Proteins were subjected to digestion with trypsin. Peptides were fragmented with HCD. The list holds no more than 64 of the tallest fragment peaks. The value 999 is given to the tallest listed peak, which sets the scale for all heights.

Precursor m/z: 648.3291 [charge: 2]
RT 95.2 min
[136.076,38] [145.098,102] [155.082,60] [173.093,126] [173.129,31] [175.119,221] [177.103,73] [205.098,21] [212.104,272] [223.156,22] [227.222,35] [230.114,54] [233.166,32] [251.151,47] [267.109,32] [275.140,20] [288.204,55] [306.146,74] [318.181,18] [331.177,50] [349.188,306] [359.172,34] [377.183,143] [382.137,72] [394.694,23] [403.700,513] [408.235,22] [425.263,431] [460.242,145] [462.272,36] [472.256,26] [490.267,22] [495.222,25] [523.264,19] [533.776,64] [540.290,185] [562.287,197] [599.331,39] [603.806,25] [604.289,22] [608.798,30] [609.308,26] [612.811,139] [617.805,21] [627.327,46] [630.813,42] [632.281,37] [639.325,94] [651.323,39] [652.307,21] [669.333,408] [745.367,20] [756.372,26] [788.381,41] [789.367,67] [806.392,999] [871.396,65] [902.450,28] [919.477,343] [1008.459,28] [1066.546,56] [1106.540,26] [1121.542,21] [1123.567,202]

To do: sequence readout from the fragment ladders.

At charge 2+, a precursor m/z of 648.3291 gives a neutral mass of 1294.644 Da.

With water plus a proton (19.018) as the starting point, the y ladder from the C-terminus reads:
y1 175.119: +156.101 = R
y2 288.204: +113.085 = L/I
y3 425.263: +137.059 = H
y4 540.290: +115.027 = D
y5 669.333: +129.043 = E
y6 806.392: +137.059 = H
y7 919.477: +113.085 = L/I
y8 1066.546: +147.069 = F
y9 1123.567: +57.021 = G
How far from the last y ion to MH+? 172.08 = possibly A + T (order not shown)

For the b series, read from the N-terminus and start from a proton (1.007):
b2 173.093: +172.086 = possibly A + T (order not shown)
b3 230.114: +57.021 = G
b4 377.183: +147.069 = F
b5 490.267: +113.084 = L/I
b6 627.327: +137.060 = H
b7 756.372: +129.045 = E
b8 871.396: +115.024 = D
b9 1008.459: +137.063 = H
b10 1121.542: +113.083 = L/I
Interval from the last b ion to the full peptide (MH+ less H2O): 156.10 = R

Combined: <172.086>GFLHEDHLR. These steps give only the mass of each gap. I and L are not distinguished.

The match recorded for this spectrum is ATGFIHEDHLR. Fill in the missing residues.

AT accounts for the 172.086 gap (calc. 172.085).
Calculated mass 1294.642 Da; observed 1294.644 Da.

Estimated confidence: high
Peaks accounted for: y1 +R at 175.119, y2 +L at 288.204, y3 +H at 425.263, y4 +D at 540.290, y5 +E at 669.333, y6 +H at 806.392, y6 2+ at 403.700, y7 +I at 919.477, y7 2+ at 460.242, y8 +F at 1066.546, y8 2+ at 533.776, y9 +G at 1123.567, y9 2+ at 562.287, y10 2+ +T at 612.811, b2 +AT at 173.093, b3 +G at 230.114, b4 +F at 377.183, b5 +I at 490.267, b6 +H at 627.327, b7 +E at 756.372, b8 +D at 871.396, b9 +H at 1008.459, b10 +L at 1121.542, y3-NH3 at 408.235, y4-NH3 at 523.264, y5-H2O at 651.323, y5-NH3 at 652.307, y6-H2O at 788.381, y6-NH3 at 789.367, y6-H2O 2+ at 394.694, y7-NH3 at 902.450, y9-NH3 at 1106.540, y10-H2O 2+ at 603.806, b2-H2O at 155.082, b3-H2O at 212.104, b4-H2O at 359.172, b5-H2O at 472.256, a2 at 145.098, a4 at 349.188, a5 at 462.272, a6 at 599.331, prec-H2O 2+ at 639.325, internal GF-CO at 177.103, internal GF at 205.098, internal IH-CO at 223.156, internal IH at 251.151, internal HE at 267.109, internal TGF at 306.146, internal GFI at 318.181, internal HED at 382.137, internal IHED at 495.222